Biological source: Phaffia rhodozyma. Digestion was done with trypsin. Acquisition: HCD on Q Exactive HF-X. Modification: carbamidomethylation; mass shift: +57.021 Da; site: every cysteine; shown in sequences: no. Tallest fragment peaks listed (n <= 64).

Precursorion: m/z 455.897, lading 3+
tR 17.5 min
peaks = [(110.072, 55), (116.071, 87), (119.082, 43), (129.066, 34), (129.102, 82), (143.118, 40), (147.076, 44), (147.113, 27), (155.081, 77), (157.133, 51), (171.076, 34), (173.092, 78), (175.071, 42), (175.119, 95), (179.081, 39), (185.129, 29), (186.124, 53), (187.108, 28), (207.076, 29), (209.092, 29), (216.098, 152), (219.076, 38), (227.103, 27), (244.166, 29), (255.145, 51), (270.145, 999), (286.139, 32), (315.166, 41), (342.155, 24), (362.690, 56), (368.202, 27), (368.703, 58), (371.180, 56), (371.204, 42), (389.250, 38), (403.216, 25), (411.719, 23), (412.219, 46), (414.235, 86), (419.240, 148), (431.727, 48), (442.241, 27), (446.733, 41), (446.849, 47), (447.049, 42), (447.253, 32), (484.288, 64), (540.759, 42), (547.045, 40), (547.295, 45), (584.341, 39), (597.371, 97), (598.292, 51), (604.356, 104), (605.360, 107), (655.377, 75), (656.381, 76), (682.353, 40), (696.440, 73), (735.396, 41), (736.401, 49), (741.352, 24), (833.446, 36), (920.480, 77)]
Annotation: 157.133 a2, 175.119 y1, 185.129 b2, 186.124 y3-H2O^2, 389.250 y3, 540.759 y8^2, 833.446 y6, 920.480 y7
Peptide: LATCSSDK(gg)TIR (confidence 0.90)
Chemical formula: C54H96N18O21S | Calculated mass: 1364.6718 Da | Bond coverage: 6 of 10 | Taxon: Phaffia rhodozyma | Measured neutral mass: 1364.669 Da
Likely interfering peptide: TNVLISHK, charge 2, m/z 456.27; its peaks: 147.113 y1, 216.098 b2, 315.166 b3, 371.204 y3, 484.288 y4, 597.371 y5, 696.440 y6